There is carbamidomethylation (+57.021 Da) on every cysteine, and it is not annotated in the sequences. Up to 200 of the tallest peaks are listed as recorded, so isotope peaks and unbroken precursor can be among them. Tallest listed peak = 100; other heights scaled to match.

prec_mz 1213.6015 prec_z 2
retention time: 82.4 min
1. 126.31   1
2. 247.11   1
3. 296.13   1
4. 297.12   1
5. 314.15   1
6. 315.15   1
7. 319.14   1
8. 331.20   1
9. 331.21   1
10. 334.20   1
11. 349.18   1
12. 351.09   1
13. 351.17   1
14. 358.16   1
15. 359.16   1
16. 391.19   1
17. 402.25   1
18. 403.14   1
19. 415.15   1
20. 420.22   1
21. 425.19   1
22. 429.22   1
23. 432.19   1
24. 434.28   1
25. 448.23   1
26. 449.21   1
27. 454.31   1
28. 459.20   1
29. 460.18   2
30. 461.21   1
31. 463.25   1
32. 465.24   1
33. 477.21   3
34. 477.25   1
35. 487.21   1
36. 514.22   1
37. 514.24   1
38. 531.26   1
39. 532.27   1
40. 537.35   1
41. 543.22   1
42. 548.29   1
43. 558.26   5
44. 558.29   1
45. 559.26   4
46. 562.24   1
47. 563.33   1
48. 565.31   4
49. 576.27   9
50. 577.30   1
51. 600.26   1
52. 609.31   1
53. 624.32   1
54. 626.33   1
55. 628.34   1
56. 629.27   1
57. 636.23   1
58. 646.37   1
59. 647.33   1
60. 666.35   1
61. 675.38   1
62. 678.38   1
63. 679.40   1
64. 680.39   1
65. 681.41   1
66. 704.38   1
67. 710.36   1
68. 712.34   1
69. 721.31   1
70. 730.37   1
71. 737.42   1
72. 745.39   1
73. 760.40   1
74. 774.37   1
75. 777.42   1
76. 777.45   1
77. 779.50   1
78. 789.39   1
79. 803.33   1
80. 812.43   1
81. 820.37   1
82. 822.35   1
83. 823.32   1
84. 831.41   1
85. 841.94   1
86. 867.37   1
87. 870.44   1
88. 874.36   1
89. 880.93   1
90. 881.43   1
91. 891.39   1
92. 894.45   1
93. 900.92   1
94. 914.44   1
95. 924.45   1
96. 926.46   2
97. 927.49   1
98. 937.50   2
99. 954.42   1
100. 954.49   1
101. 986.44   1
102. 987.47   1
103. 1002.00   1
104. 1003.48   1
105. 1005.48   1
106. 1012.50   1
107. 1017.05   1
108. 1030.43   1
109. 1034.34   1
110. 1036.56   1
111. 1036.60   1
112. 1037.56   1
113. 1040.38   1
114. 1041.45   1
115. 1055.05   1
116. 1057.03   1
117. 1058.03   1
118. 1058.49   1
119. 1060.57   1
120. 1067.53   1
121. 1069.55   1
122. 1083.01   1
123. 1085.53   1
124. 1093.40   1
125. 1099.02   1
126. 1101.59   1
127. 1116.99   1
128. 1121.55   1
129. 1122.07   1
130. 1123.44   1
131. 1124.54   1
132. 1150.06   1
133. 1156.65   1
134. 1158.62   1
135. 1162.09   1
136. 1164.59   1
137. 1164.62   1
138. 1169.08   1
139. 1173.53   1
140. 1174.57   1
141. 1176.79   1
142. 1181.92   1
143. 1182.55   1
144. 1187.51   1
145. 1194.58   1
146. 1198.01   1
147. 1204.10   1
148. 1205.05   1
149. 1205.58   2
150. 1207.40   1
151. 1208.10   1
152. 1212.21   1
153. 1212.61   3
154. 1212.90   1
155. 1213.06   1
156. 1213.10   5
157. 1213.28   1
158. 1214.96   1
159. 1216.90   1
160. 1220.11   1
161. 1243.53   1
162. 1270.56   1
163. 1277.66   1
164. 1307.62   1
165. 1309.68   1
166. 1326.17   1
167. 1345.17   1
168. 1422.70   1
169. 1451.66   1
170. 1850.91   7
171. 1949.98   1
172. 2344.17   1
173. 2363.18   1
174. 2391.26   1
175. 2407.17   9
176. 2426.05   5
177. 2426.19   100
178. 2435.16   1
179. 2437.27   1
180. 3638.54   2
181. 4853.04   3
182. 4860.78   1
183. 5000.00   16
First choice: QGQYVPM(ox)AIEEQVCVIYAGVR
Posterior probability: 60%
Observed mass: 2425.188 Da
What each peak is: y3+ (331.21), y4+ (402.25), y5+ (565.31), y6+ (678.38), y7+ (777.45), y8+ (937.50), y9+ (1036.56), y10+ (1164.62), y11++ (647.33), y12+ (1422.70), y16+ (1850.91), y17+ (1949.98), y18++ (1057.03), b4+ (477.21), b5+ (576.27), b7+ (820.37), b8+ (891.39), y5-NH3+ (548.29), b3-H2O+ (296.13), b3-NH3+ (297.12), b4-H2O+ (459.20), b4-NH3+ (460.18), b7-NH3+ (803.33), b9-NH3+ (987.47), a4+ (449.21), p+ (2426.19), y9+ 13C (1037.56)

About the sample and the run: Species sampled: Adineta vaga. Sample details: material: whole animal soluble protein extract. Digested with trypsin. MS instrument: timsTOF Pro.